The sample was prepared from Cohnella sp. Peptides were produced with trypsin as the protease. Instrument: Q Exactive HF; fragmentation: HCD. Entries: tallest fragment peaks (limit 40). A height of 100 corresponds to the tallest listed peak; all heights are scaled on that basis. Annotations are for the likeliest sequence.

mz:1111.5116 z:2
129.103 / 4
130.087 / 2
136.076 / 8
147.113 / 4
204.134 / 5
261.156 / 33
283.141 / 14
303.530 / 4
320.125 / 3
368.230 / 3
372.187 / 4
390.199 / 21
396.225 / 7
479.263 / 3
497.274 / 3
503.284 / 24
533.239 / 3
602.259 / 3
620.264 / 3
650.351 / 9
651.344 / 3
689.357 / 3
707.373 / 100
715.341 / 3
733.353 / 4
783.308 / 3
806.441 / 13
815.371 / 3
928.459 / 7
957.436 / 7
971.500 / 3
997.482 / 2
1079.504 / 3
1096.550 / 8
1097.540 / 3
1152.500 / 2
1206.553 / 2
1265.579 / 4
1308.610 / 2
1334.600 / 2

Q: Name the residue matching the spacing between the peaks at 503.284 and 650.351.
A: Observed difference: 147.067. Matching residue: phenylalanine (F). Residue mass: 147.068.

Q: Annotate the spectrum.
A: y1-H2O (129.103) | y1-NH3 (130.087) | Y immonium (136.076) | y1 (147.113) | y2 (204.134) | y3 (261.156) | int(PGQ) (283.141) | b3-H2O (320.125) | y4-H2O (372.187) | y4 (390.199) | int(PGQI) (396.225) | int(PGQIT) (497.274) | y5 (503.284) | b6-H2O (602.259) | b6 (620.264) | y6 (650.351) | y7-H2O (689.357) | y7 (707.373) | b7-H2O (715.341) | b7 (733.353) | y8 (806.441) | y9 (957.436) | parent-CH4SO++ (1079.504) | b11 (1152.500) | b12 (1265.579)

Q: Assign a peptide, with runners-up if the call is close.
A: SSYPGQITGNM[Oxidation]IC[Trioxidation]VGFLEGGK [0.90]